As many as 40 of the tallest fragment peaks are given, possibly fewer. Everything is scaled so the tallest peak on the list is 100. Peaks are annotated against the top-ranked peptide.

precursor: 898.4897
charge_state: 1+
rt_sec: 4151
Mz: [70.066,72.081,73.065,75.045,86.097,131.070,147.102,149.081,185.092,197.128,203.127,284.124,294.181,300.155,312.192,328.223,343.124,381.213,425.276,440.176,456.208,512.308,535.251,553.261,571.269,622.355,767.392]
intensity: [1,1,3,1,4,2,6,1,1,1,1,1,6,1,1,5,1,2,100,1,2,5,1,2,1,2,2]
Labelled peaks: 328.223 = y(3) +PVL; 425.276 = y(4) +P; 512.308 = y(5) +S; 300.155 = b(3) +ADI; 571.269 = b(6) +SSP; 767.392 = b(8) +PV; 456.208 = b(5)-H2O; 553.261 = b(6)-H2O; 185.092 = SP internal; 197.128 = PV internal; 294.181 = PPV internal; 381.213 = SPPV internal; 70.066 = Imm-P; 72.081 = Imm-V; 86.097 = Imm-L/I
Proposed sequence: ADISSPPVL
Probability correct: 0.60
Runners-up: ELGSSPPVL, 0.40
The evidence is split between these peptides.

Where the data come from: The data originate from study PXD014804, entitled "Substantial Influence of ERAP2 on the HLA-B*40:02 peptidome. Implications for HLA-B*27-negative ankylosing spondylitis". The material is from Homo sapiens. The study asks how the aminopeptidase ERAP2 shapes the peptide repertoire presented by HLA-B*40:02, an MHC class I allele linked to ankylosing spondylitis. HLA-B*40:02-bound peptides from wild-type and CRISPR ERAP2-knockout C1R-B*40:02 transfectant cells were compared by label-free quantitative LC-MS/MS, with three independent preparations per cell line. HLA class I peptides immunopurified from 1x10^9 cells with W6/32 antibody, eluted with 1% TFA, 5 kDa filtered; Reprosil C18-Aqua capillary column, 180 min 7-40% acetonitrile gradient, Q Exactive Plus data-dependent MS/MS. Recorded for this sample: strain: HMy2.C1R transfected with HLA-B*40:02; material: B lymphoblastoid cells; extract: HLA class I-bound peptides (W6/32 immunoaffinity, acid elution). Enzyme: none (no digestion step). Fragmented using HCD.